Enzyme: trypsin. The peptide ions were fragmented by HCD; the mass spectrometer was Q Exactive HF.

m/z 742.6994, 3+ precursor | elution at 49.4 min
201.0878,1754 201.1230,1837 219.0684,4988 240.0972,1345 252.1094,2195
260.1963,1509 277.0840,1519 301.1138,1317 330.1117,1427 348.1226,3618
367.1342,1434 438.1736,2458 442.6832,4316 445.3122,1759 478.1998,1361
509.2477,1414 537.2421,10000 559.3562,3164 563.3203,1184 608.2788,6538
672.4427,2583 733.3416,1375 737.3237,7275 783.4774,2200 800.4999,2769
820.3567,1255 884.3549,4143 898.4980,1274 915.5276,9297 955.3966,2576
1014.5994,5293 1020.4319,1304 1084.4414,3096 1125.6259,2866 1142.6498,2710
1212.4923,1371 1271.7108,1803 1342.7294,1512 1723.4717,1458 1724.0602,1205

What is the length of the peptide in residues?
19 residues long.

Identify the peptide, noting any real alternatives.
HNDAVAEM(ox)AEQVDQLNK(cam)LK
How sure: high
Runners-up: none close

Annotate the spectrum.
201.0878 is internal-AE | 252.1094 is b(2) | 260.1963 is y(2) | 277.0840 is internal-EM(ox) | 301.1138 is internal-NDA | 330.1117 is internal-AEM(ox)-H2O | 348.1226 is internal-AEM(ox) | 367.1342 is b(3) | 438.1736 is b(4) | 442.6832 is b(8) 2+ | 445.3122 is y(3) | 478.1998 is b(9) 2+ | 509.2477 is a(5) | 537.2421 is b(5) | 559.3562 is y(4) | 563.3203 is y(9)-NH3 2+ | 608.2788 is b(6) | 672.4427 is y(5) | 737.3237 is b(7) | 783.4774 is y(6)-NH3 | 800.4999 is y(6) | 820.3567 is b(8)-CH4SO | 884.3549 is b(8) | 898.4980 is y(7)-NH3 | 915.5276 is y(7) | 955.3966 is b(9) | 1014.5994 is y(8) | 1020.4319 is b(10)-CH4SO | 1084.4414 is b(10) | 1125.6259 is y(9)-NH3 | 1142.6498 is y(9) | 1212.4923 is b(11) | 1271.7108 is y(10) | 1342.7294 is y(11)

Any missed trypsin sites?
Count: 0.

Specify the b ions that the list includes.
b2, b3, b4, b5, b6, b7, b8, b9, b10 and b11.